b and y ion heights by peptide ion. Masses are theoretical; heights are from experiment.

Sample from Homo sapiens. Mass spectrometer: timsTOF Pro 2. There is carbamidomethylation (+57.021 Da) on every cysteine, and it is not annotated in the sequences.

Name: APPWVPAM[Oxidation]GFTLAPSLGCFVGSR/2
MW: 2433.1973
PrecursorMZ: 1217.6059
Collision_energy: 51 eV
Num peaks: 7
452.229 689 b4
551.298 999 b5
565.309 103 y5
648.350 310 b6
1079.530 769 y10
1171.560 896 b11
1568.789 321 y15

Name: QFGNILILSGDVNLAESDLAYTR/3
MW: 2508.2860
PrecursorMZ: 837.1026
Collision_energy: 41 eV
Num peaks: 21
276.167 518 y2
439.230 414 y3
447.199 377 b4
510.267 999 y4
560.283 821 b5
623.351 607 y5
673.367 533 b6
738.378 340 y6
786.451 592 b7
825.410 784 y7
899.535 621 b8
954.453 67 y8
986.567 289 b9
1025.490 688 y9
1043.588 444 b10
1138.574 370 y10
1158.615 429 b11
1252.617 392 y11
1257.684 762 b12
1371.727 340 b13
1523.734 570 y14

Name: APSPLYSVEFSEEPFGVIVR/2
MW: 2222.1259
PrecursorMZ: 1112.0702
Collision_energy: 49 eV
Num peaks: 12
256.129 999 b3
466.266 889 b5
629.329 621 b6
787.482 646 y7
815.430 731 b8
916.525 816 y8
944.472 548 b9
1045.568 609 y9
1132.600 366 y10
1307.615 475 b12
1408.711 840 y12
1594.811 475 y14

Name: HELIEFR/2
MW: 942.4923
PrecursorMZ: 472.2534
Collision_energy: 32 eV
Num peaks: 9
267.109 308 b2
322.187 199 y2
380.193 194 b3
451.230 225 y3
493.277 256 b4
564.314 331 y4
622.320 173 b5
677.398 999 y5
806.441 696 y6

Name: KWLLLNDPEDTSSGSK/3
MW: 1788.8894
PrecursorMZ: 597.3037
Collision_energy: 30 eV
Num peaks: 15
291.166 214 y3
428.266 289 b3
454.204 999 y9++
465.230 371 y5
541.350 246 b4
566.278 489 y6
654.434 346 b5
681.305 639 y7
768.477 418 b6
810.348 421 y8
883.504 446 b7
907.400 196 y9
1022.427 100 y10
1136.470 282 y11
1224.626 178 b10

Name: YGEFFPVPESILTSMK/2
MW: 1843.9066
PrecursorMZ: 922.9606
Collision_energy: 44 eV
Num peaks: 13
221.092 371 b2
350.135 455 b3
466.233 608 y4
497.203 730 b4
579.317 500 y5
644.271 551 b5
741.324 455 b6
779.433 429 y7
840.393 410 b7
1005.529 999 y9
1104.597 563 y10
1201.650 333 y11
1348.718 269 y12

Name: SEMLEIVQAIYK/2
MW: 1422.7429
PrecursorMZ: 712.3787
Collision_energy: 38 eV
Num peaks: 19
217.082 111 b2
310.176 231 y2
348.122 770 b3
423.260 164 y3
461.206 422 b4
494.297 326 y4
590.249 326 b5
622.356 284 y5
703.333 237 b6
721.424 999 y6
802.401 140 b7
834.508 778 y7
930.460 101 b8
963.551 604 y8
1001.497 103 b9
1076.635 486 y9
1114.581 39 b10
1207.676 328 y10
1336.718 178 y11

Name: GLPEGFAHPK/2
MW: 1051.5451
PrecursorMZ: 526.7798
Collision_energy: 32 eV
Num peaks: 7
244.166 117 y2
381.224 25 y3
599.330 133 y5
656.352 308 y6
785.394 999 y7
809.394 227 b8
882.447 430 y8

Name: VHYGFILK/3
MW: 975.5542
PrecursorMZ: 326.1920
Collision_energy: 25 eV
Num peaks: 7
260.197 417 y2
373.281 504 y3
400.198 543 b3
457.219 854 b4
520.349 999 y4
604.288 989 b5
877.493 87 y7

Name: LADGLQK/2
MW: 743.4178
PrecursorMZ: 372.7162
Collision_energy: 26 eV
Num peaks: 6
275.171 727 y2
357.177 451 b4
445.277 228 y4
470.261 320 b5
560.304 945 y5
631.341 999 y6

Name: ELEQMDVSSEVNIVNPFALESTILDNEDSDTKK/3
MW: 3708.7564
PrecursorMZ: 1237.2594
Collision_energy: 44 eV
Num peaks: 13
500.235 705 b4
578.314 637 y5
631.276 960 b5
733.354 872 y13++
746.303 686 b6
845.371 852 b7
932.403 999 b8
1069.018 862 y19++
1232.116 774 y22++
1247.546 392 b11
1281.650 666 y23++
1389.688 509 y25++
1433.204 686 y26++

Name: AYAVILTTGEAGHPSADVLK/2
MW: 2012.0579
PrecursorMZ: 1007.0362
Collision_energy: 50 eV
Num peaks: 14
306.145 999 b3
405.213 403 b4
518.297 604 b5
631.381 688 b6
729.414 756 y7
833.477 479 b8
890.498 378 b9
923.495 437 y9
994.532 168 y10
1090.578 76 b11
1123.574 344 y11
1147.599 571 b12
1180.596 327 y12
1281.643 462 y13